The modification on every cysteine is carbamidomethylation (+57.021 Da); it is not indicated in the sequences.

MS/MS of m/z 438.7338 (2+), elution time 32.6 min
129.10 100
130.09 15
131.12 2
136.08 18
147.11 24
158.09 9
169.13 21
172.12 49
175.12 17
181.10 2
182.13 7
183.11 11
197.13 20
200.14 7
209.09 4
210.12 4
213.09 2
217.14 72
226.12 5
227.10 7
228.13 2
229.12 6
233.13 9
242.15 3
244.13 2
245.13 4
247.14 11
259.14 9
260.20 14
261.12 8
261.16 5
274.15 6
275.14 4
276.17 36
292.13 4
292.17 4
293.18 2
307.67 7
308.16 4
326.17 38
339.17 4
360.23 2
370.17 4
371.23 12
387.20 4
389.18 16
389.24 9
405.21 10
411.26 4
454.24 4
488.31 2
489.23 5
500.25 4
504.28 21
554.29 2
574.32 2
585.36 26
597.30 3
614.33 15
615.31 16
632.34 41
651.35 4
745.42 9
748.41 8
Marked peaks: 175.12 [y1], 276.17 [y2], 405.21 [y3], 504.28 [y4], 632.34 [y5], 745.42 [y6], 245.13 [b2], 158.09 [y1-NH3], 259.14 [y2-NH3], 387.20 [y3-H2O], 244.13 [y4-NH3²⁺], 614.33 [y5-H2O], 615.31 [y5-NH3], 307.67 [y5-H2O²⁺], 217.14 [a2]
Peptide matches:
#1 MIQVETR	confident, 99%
PTMs: none
Share of listed intensity explained: 34%
Source protein: Large ribosomal subunit protein uL14 (rplN, Q73PM2)
Observed mass: 875.453 Da

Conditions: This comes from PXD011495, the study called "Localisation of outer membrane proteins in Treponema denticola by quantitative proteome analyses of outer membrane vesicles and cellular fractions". Origin (species): Treponema denticola ATCC 35405. Recorded for this sample: strain: ATCC 35405. The peptides come from proteins digested with trypsin. Mass spectrometer used: Q Exactive.